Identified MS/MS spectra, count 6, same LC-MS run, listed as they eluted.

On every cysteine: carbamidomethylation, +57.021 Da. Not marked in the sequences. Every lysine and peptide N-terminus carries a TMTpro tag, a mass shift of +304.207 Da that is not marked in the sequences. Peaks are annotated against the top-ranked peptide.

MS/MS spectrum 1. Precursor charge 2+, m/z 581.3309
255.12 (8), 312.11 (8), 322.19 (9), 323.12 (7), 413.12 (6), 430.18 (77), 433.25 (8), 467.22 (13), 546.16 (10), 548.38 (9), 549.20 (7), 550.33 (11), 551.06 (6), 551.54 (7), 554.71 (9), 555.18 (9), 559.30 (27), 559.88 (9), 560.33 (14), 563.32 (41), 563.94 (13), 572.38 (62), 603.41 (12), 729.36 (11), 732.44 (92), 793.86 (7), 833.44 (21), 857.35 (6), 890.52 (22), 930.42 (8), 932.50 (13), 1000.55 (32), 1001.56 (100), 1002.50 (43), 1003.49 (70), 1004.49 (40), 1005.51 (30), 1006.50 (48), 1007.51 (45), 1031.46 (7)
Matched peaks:
430.18: y4
559.30: y5
729.36: y7
433.25: b2
603.41: b4
732.44: b5
833.44: b6
890.52: b7
255.12: y2-NH3
312.11: y3-NH3
413.12: y4-NH3
572.38: p-H2O 2+
Best match: GAGLETGPR, probability 99%

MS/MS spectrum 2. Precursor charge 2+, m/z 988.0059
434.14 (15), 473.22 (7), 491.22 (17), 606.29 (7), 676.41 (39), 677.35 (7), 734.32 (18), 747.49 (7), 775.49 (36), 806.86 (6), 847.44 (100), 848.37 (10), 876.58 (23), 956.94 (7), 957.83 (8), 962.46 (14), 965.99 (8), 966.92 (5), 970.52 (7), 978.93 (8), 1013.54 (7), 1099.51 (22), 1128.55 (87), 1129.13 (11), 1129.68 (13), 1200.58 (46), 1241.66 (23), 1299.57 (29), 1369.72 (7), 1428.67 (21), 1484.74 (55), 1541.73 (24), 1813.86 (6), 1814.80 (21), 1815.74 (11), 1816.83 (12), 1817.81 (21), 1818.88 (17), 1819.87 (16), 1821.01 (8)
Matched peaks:
491.22: y4
606.29: y5
677.35: y6
734.32: y7
847.44: y8
962.46: y9
1099.51: y10
1200.58: y11
1299.57: y12
1428.67: y13
1541.73: y14
434.14: b1
676.41: b3
775.49: b4
876.58: b5
1013.54: b6
1128.55: b7
1241.66: b8
1369.72: b10
1484.74: b11
806.86: b12 2+
473.22: y4-H2O
747.49: a4
978.93: p-H2O 2+
848.37: y8 isotope
Best match: EIEVTHDIGADQTSR, probability 99%

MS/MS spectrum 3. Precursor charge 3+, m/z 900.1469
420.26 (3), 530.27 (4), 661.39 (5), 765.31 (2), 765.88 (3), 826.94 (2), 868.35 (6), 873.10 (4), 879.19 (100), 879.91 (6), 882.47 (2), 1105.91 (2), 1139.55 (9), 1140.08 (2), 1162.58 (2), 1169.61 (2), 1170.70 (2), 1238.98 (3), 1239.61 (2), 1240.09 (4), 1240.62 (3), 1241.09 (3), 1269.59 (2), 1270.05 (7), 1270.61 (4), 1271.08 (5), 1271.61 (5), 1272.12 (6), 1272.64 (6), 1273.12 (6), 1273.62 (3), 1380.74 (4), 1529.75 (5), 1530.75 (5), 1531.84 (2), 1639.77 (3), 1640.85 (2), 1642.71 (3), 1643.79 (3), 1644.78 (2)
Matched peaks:
530.27: y6 2+
1529.75: y10
1642.71: y11
1169.61: b8
1639.77: b12
1530.75: y10 isotope
1640.85: b12 isotope
1643.79: y11 isotope
Best match: ALGYTM(+15.99)VLPEEDKYSTTR, probability 90%

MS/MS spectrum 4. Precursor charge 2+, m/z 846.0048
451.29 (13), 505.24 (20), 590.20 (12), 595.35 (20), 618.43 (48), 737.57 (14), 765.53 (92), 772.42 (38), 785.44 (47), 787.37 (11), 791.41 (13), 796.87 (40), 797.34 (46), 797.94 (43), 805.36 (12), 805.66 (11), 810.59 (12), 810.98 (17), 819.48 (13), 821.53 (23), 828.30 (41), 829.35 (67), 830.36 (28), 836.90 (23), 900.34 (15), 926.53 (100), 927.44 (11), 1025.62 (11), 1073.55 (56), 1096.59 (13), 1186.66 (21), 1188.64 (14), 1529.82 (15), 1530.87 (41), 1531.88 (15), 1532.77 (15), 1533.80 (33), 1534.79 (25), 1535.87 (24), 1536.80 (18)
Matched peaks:
451.29: y1
595.35: y3
829.35: y5
926.53: y6
1073.55: y7
1186.66: y8
505.24: b2
618.43: b3
765.53: b4
1025.62: b6
1096.59: b7
737.57: a4
836.90: p-H2O 2+
830.36: y5 isotope
927.44: y6 isotope
Best match: SLLFPYAGSK, probability 99%

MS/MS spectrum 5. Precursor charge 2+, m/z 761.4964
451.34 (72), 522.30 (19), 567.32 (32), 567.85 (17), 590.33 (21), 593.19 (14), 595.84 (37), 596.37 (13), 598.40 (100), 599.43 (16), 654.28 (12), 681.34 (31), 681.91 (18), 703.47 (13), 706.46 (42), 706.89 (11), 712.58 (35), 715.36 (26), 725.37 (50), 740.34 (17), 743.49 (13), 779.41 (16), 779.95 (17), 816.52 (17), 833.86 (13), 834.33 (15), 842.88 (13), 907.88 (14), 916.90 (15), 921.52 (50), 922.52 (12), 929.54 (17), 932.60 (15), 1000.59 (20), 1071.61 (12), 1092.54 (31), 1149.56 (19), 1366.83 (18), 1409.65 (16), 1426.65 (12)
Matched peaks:
451.34: y1
522.30: y2
706.46: y4
932.60: y6
590.33: b3
703.47: b4
816.52: b5
929.54: b6
1000.59: b7
1071.61: b8
Best match: AVDLILAAK, probability 99%

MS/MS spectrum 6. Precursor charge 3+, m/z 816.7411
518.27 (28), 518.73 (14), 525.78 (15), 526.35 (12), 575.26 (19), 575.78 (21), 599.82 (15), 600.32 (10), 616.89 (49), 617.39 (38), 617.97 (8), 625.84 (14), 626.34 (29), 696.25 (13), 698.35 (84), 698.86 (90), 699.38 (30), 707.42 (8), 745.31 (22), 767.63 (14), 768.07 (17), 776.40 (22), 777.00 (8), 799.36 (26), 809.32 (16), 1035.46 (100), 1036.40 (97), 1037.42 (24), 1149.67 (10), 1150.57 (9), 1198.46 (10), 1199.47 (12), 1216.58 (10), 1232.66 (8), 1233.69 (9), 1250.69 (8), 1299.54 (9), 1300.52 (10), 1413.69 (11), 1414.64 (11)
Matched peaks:
809.32: y6
1035.46: y8
518.27: y8 2+
1198.46: y9
599.82: y9 2+
1299.54: y10
1149.67: b8
1250.69: b9
626.34: b9 2+
1413.69: b10
707.42: b10 2+
1232.66: b9-H2O
616.89: b9-H2O 2+
698.35: b10-H2O 2+
1150.57: b8 isotope
1414.64: b10 isotope
Best match: LLFDAEGVTYPEPFDM(+15.99)QR, probability 90%

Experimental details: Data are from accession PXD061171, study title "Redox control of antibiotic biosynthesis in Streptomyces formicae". Sample origin: Streptomyces formicae. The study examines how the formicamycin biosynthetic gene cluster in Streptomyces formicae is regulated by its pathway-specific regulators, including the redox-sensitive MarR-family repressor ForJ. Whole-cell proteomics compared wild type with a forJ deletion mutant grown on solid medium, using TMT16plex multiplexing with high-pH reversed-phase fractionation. Sample conditions: material: whole-cell biomass; medium: SFM agar; time: 5 days growth. Cleaved with trypsin. Spectra from Orbitrap Eclipse, fragmentation method CID. Fragments were measured at unit resolution, so match them within 0.5 m/z.